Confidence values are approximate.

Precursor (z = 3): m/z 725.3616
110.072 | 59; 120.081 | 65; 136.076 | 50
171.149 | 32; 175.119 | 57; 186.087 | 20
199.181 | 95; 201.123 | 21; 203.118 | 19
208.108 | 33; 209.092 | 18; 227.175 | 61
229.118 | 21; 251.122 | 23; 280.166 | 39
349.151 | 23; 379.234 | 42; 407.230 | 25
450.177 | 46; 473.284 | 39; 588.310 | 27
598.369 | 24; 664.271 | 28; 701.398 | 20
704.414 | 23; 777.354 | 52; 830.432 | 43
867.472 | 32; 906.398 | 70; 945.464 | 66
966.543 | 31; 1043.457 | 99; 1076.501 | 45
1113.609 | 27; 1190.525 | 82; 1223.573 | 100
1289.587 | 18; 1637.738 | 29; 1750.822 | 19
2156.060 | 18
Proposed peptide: QPVVIANYVFHEIVDC[Carbamidomethyl]DR, probability 0.99
Chemical formula: C97H148N26O29S
Theoretical neutral mass: 2173.0626 Da
Explained intensity: 55%
Backbone bonds with an ion: 10 of 17
Neutral mass: 2173.063 Da
Stretches of unproven order: Q1-V4, A6-Y8, V14-D15, C16-D17
Peaks accounted for: 110.072 = imm H | 120.081 = imm F | 136.076 = imm Y | 175.119 = y1 | 186.087 = int. AN | 208.108 = b2-18 | 209.092 = b2-17 | 349.151 = int. ANY | 407.230 = b4-17 | 450.177 = y3 | 664.271 = y5 | 704.414 = b7-18 | 777.354 = y6 | 867.472 = b8-18 | 906.398 = y7 | 966.543 = b9-18 | 1043.457 = y8 | 1113.609 = b10-18 | 1190.525 = y9 | 1289.587 = y10 | 1637.738 = y13 | 1750.822 = y14

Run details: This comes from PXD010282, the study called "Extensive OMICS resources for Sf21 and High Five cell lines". Species in the dataset: Spodoptera frugiperda and Trichoplusia ni. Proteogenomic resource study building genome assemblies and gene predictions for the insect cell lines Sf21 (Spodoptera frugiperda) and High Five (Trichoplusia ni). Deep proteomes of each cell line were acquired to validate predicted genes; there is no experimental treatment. The sample: strain: Sf21; material: cells; extract: tryptic peptides, high pH reversed-phase prefractionated; method: MaxQuant Andromeda peak list, HCD FTMS. The protease here was trypsin. Charge deconvolution was applied to those fragments whose charge was readable.